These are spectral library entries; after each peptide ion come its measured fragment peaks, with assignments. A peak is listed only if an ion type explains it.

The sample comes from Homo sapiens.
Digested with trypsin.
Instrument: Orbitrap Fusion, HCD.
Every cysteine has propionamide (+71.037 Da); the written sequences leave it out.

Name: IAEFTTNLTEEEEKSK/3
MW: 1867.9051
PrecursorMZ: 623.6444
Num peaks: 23
129.1025 49 y(1)-18
130.0865 13 y(1)-17
147.1127 22 y(1)
157.1339 98 a(2)
173.0920 19 int(AE-28)
185.1292 100 b(2)
201.0877 34 int(AE)
231.1141 23 int(FT-18)
234.1456 34 y(2)
249.1241 43 int(FT)
277.1197 11 int(EF)
314.1721 21 b(3)
362.2400 24 y(3)
449.2037 16 int(AEFT)
491.2861 19 y(4)
620.3315 20 y(5)
749.3742 24 y(6)
860.4039 23 y(7)-18
878.4107 50 y(7)
979.4599 91 y(8)
1092.5502 42 y(9)
1206.5912 24 y(10)
1307.6401 30 y(11)
Conf.: 0.99

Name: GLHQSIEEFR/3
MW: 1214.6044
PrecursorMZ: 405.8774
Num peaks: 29
86.0972 100 imm(L/I)
101.0717 13 imm(Q)
102.0557 24 imm(E)
110.0720 49 imm(H)
112.0875 4 imm(R-17)
120.0813 33 imm(F)
143.1184 11 a(2)
158.0929 17 y(1)-17
175.1195 40 y(1)
198.0881 3 int(QS-18)
216.0986 3 int(QS)
251.1510 4 int(LH)
266.1257 12 int(HQ)
290.1624 10 b(3)-18
305.1592 11 y(2)-17
308.1726 17 b(3)
322.1882 56 y(2)
335.1475 5 int(HQS-18)
353.1564 5 int(HQS)
379.2097 2 int(LHQ)
433.2191 9 y(3)-18
436.2317 11 b(4)
451.2315 30 y(3)
495.2712 4 a(5)
505.2527 11 b(5)-18
523.2647 22 b(5)
562.2639 22 y(4)-18
580.2744 62 y(4)
618.3370 3 b(6)-18
Conf.: 0.99

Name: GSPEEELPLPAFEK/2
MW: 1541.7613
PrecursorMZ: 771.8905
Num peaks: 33
120.0812 24 imm(F)
129.1031 12 y(1)-18
130.0867 9 y(1)-17
145.0615 5 b(2)
147.1131 14 y(1)
169.0977 9 int(PA)
199.1089 39 int(PE-28)
211.1447 10 int(LP)
224.1043 7 b(3)-18
227.1034 76 int(PE)
231.0985 6 int(EE-28)
258.1452 8 y(2)-18
259.0927 15 int(EE)
276.1557 10 y(2)
277.1177 6 int(FE)
316.1644 10 int(PAF)
356.1462 40 int(PEE)
371.1557 8 b(4)
423.2249 13 y(3)
445.2090 15 int(PAFE)
485.1881 40 int(PEEE)
500.1960 7 b(5)
526.3075 12 int(PLPAF)
591.3160 84 y(5)
598.2723 13 int(PEEEL)
629.2431 5 b(6)
655.3491 6 int(PLPAFE)
724.3207 6 b(7)-18
801.4526 100 y(7)
914.5375 26 y(8)
1043.5851 11 y(9)
1172.6116 19 y(10)
1301.6582 11 y(11)
Conf.: 0.99

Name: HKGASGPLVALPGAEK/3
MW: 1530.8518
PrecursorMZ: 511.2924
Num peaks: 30
110.0720 33 imm(H)
127.0870 7 int(GP-28)
129.0661 4 int(GA)
129.1029 49 y(1)-18
130.0867 10 y(1)-17
143.1190 4 int(VA-28)
145.0616 4 int(SG)
147.1134 17 y(1)
155.0813 15 int(GP)
171.1130 9 int(VA)
183.1499 10 int(PL-28)
211.1457 9 int(PL)
226.1190 18 int(PGA)
258.1462 7 y(2)-18
266.1610 8 b(2)
276.1566 6 y(2)
347.1931 6 y(3)
355.1619 21 int(PGAE)
404.2119 6 y(4)
483.2570 9 y(5)-18
501.2686 100 y(5)
538.2739 13 b(6)
614.3503 12 y(6)
685.3882 32 y(7)
720.4140 5 a(8)
731.3959 8 b(8)-17
748.4114 20 b(8)
784.4555 20 y(8)
897.5456 4 y(9)
918.5243 6 b(10)
Conf.: 0.99

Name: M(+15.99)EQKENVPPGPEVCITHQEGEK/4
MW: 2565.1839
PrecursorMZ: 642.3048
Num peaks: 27
187.0733 19 int(EG)
227.1034 46 int(PE)
249.0922 17 a(2)
252.1341 22 int(PPG)
277.0858 19 b(2)
284.1264 34 int(GPE)
326.1723 40 int(PEV)
333.1776 40 y(3)
381.1789 37 int(PGPE)
405.1458 34 b(3)
462.2201 38 y(4)
478.2281 22 int(PPGPE)
577.3046 41 int(PPGPEV)
590.2847 23 y(5)
712.3284 32 y(12)-17^2
727.3424 80 y(6)
749.3497 27 y(13)^2
776.3307 100 b(6)
797.8849 37 y(14)^2
811.3969 38 b(7)-64
828.3881 70 y(7)
846.4061 56 y(15)^2
857.3835 23 b(7)-18
875.3885 66 b(7)
941.4771 31 y(8)
1115.5266 88 y(9)
1214.5874 33 y(10)
Conf.: 0.99